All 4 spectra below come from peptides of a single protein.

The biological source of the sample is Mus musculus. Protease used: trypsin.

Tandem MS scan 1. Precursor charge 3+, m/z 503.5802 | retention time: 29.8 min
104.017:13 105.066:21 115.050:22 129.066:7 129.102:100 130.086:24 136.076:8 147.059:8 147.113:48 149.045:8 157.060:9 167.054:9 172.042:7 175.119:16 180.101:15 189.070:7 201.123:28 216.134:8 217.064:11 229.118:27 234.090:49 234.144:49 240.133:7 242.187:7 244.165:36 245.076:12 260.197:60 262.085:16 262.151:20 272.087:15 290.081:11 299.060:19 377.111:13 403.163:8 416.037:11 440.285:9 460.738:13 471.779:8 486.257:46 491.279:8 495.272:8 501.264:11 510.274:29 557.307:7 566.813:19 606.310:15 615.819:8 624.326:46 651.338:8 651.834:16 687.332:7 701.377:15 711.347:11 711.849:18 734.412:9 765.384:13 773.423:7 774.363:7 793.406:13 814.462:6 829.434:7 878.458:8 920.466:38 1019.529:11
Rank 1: SC(pam)DLVGEKDKESK [good]
What each peak is: {"129.102": "y1-H2O", "234.090": "a2", "234.144": "y2", "147.113": "y1", "624.326": "y11++", "920.466": "y8", "510.274": "y9++", "130.086": "y1-NH3", "566.813": "y10++", "711.849": "y12++ isotope", "262.085": "b2", "606.310": "y5", "377.111": "b3", "460.738": "y8++", "711.347": "y12++", "1019.529": "y9", "501.264": "y9-H2O++", "734.412": "y6", "491.279": "y4", "403.163": "int(C(pam)DL)", "216.134": "y2-H2O", "615.819": "y11-NH3++"}

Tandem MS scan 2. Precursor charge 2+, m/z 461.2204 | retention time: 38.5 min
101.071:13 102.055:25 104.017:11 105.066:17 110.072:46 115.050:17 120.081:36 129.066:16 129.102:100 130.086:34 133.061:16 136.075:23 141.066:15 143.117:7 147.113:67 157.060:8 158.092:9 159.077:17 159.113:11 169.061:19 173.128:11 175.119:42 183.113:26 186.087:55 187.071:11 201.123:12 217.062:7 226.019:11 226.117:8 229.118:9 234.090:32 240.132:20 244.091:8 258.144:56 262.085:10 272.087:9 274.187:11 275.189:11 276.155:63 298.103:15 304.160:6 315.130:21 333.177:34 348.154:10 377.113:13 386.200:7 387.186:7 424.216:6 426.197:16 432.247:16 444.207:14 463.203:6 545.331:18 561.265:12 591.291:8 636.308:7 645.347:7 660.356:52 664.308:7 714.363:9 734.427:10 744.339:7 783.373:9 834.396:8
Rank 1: SC(pam)DLVGEK [good]
What each peak is: {"129.102": "y1-H2O", "147.113": "y1", "276.155": "y2", "258.144": "y2-H2O", "660.356": "y6", "333.177": "y3", "130.086": "y1-NH3", "234.090": "a2", "102.055": "imm E", "545.331": "y5", "432.247": "y4", "377.113": "b3", "262.085": "b2", "834.396": "y7"}

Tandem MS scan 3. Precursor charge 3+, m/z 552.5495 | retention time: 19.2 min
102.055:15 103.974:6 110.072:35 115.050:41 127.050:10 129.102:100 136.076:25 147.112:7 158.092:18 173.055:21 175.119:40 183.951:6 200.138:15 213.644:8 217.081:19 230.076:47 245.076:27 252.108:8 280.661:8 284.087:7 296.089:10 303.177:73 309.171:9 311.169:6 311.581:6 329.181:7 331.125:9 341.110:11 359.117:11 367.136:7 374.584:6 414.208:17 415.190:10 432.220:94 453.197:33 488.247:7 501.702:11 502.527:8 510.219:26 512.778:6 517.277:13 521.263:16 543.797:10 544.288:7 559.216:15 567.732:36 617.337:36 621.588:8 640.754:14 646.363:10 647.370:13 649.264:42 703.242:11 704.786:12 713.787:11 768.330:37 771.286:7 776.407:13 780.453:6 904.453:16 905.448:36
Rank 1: GGDEYDNHC(triox)GKEQR [good]
What each peak is: {"432.220": "y3", "303.177": "y2", "230.076": "b3", "649.264": "y10++", "115.050": "b2", "175.119": "y1", "768.330": "y6", "617.337": "y5", "567.732": "y9++", "110.072": "imm H", "453.197": "y7++", "245.076": "int(DE)", "510.219": "y8++", "136.076": "imm Y", "173.055": "int(GD)", "217.081": "int(DE-CO)", "158.092": "y1-NH3", "414.208": "y3-H2O", "559.216": "y9-NH3++", "102.055": "imm E", "640.754": "y10-NH3++", "704.786": "y11-H2O++", "341.110": "b4-H2O", "501.702": "y8-NH3++", "713.787": "y11++", "359.117": "b4", "415.190": "y3-NH3", "309.171": "y5++", "331.125": "a4", "280.661": "y4++", "252.108": "int(NH)", "367.136": "int(DNH)"}

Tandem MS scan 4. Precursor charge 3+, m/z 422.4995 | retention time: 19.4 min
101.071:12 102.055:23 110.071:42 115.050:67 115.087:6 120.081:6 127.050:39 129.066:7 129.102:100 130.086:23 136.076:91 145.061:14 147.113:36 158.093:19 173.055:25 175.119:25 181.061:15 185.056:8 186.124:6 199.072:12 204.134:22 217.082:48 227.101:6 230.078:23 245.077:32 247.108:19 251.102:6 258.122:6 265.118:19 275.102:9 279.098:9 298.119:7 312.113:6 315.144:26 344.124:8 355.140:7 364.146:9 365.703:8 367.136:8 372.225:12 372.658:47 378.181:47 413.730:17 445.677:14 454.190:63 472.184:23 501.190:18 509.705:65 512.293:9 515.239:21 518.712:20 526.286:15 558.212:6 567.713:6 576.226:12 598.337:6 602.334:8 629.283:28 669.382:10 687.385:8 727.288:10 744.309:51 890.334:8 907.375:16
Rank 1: GGDEYDNHC(pam)GK [good]
What each peak is: {"129.102": "y1-H2O", "136.076": "imm Y", "115.050": "b2", "509.705": "y8-H2O++", "454.190": "y7++", "744.309": "y6", "217.082": "int(DE-CO)", "372.658": "y6++", "378.181": "y3", "110.071": "imm H", "147.113": "y1", "245.077": "int(DE)", "629.283": "y5", "315.144": "y5++", "173.055": "int(GD)", "130.086": "y1-NH3", "102.055": "imm E", "230.078": "b3", "204.134": "y2", "515.239": "y4", "518.712": "y8++", "907.375": "y7", "445.677": "y7-NH3++", "145.061": "int(GD-CO)", "576.226": "y9++", "727.288": "y6-NH3", "279.098": "int(YD)", "364.146": "y6-NH3++", "367.136": "int(DNH)", "251.102": "int(YD-CO)", "186.124": "y2-H2O", "312.113": "int(HC(pam))", "567.713": "y9-NH3++", "258.122": "y4++"}

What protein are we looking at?
Cation-dependent mannose-6-phosphate receptor (M6pr, P24668).

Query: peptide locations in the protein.
SCDLVGEK (32-39), SCDLVGEKDKESK (32-44), GGDEYDNHCGK (125-135), GGDEYDNHCGKEQR (125-138).

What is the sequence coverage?
10% of the protein: 27 of 278 residues.